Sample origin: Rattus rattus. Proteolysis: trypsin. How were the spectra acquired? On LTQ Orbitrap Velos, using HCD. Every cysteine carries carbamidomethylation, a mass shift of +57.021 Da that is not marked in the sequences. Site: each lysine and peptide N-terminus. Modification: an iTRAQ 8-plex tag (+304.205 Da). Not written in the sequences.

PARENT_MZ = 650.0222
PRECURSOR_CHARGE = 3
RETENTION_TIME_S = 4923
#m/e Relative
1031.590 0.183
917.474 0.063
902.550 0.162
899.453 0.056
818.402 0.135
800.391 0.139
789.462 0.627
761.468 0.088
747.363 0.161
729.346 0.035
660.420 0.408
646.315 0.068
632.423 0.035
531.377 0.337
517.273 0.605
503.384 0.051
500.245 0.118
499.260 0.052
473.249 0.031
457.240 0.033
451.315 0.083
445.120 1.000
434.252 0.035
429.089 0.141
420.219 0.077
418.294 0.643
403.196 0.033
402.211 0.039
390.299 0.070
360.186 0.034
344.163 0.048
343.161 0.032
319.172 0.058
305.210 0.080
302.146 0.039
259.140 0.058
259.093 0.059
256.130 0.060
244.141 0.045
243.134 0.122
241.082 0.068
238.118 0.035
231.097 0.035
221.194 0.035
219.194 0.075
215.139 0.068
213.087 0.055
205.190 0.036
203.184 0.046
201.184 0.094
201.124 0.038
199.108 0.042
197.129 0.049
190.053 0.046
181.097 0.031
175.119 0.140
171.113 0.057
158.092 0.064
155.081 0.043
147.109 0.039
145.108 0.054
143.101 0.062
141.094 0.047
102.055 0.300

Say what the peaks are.
175.119 -> y1 +R, 319.172 -> y3 +GS, 420.219 -> y4 +T, 517.273 -> y5 +P, 259.140 -> y5(2+), 646.315 -> y6 +E, 747.363 -> y7 +T, 818.402 -> y8 +A, 917.474 -> y9 +V, 418.294 -> b1 +L, 531.377 -> b2 +L, 660.420 -> b3 +E, 789.462 -> b4 +E, 902.550 -> b5 +L, 1031.590 -> b6 +E, 158.092 -> y1-17, 244.141 -> y2-18, 302.146 -> y3-17, 402.211 -> y4-18, 403.196 -> y4-17, 499.260 -> y5-18, 500.245 -> y5-17, 729.346 -> y7-18, 800.391 -> y8-18, 899.453 -> y9-18, 390.299 -> a1, 503.384 -> a2, 632.423 -> a3, 761.468 -> a4, 171.113 -> internal-VA, 181.097 -> internal-PT-18, 199.108 -> internal-PT, 213.087 -> internal-TE-18, 215.139 -> internal-LE-28, 231.097 -> internal-TE, 238.118 -> internal-PTG-18, 241.082 -> internal-EE-18, 243.134 -> internal-LE, 256.130 -> internal-PTG, 259.093 -> internal-EE, 343.161 -> internal-PTGS, 102.055 -> imm(E), 305.210 -> intact tag

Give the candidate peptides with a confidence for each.
LLEELEVATEPTGSR
Probability correct: 0.99
Lower-ranked matches: none close

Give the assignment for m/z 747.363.
Peak at m/z 747.363, assigned y7: the last 7 residues (TEPTGSR), charge 1+.

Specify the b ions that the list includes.
b1, b2, b3, b4, b5 and b6.

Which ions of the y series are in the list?
y1, y3, y4, y5, y6, y7, y8 and y9.